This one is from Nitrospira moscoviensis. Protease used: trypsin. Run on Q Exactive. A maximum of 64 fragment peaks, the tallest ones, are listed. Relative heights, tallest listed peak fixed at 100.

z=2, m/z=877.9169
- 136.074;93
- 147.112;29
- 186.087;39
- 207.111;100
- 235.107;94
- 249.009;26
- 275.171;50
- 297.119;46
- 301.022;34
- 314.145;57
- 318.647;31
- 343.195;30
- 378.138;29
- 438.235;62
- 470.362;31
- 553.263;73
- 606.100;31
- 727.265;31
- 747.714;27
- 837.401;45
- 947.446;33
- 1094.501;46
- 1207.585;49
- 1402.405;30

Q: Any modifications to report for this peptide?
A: No.

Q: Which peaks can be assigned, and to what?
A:
* 147.112 = y1 +K
* 275.171 = y2 +Q
* 438.235 = y3 +Y
* 553.263 = y4 +D
* 837.401 = y7 +GQV
* 1094.501 = y9 +EQ
* 1207.585 = y10 +I
* 235.107 = b2 +AY
* 947.446 = y8-H2O
* 207.111 = a2
* 186.087 = internal GQ
* 314.145 = internal GQQ
* 136.074 = immonium Y

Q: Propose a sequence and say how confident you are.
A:
* AYGQQIEQGQVDYQK (0.99)